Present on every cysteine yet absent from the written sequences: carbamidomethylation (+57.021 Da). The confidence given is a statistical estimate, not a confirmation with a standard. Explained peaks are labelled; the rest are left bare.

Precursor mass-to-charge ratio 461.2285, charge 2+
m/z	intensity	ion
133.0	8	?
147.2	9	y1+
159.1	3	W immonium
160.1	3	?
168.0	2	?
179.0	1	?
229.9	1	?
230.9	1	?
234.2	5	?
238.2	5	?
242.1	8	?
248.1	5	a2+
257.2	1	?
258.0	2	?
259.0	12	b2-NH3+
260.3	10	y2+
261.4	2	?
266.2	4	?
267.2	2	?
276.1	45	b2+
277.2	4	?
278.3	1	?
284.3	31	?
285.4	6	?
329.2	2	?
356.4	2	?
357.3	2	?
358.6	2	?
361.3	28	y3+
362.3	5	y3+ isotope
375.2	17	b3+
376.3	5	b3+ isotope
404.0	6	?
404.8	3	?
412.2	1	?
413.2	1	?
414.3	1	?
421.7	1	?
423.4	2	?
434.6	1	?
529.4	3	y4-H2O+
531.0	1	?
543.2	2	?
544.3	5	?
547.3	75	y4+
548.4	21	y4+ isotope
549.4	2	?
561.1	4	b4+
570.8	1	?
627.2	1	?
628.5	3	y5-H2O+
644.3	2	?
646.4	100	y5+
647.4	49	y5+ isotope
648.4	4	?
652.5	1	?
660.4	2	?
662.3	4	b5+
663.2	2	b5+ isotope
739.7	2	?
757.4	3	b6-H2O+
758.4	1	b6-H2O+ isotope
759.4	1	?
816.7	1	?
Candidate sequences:
- DCVWTIK: 99%
Modifications: only the fixed ones; Formula: C41H64N10O12S; Theoretical neutral mass: 920.4426 Da; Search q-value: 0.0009; Measured neutral mass: 920.442 Da

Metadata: The sample comes from Sus scrofa domesticus. The study characterises the proteomes of boar epididymal spermatozoa, ejaculated spermatozoa and seminal plasma to identify seminal plasma proteins bound to ejaculated sperm. Pooled samples from several boars were separated by SDS-PAGE into 20 gel bands each, and each band was analysed by nanoLC-MS/MS, in technical triplicate for the sperm samples. SDS protein extraction, SDS-PAGE (4-20%) cut into 20 bands, in-gel digestion, C18 zip-tip cleanup; nanoLC (PepMap C18 50 cm, 90 min gradient) on LTQ Orbitrap Velos, positive DDA top-20 CID. Digestion enzyme: trypsin. Which instrument and fragmentation? LTQ Orbitrap Velos and CID. The fragment scans are low resolution (about ±0.5 m/z).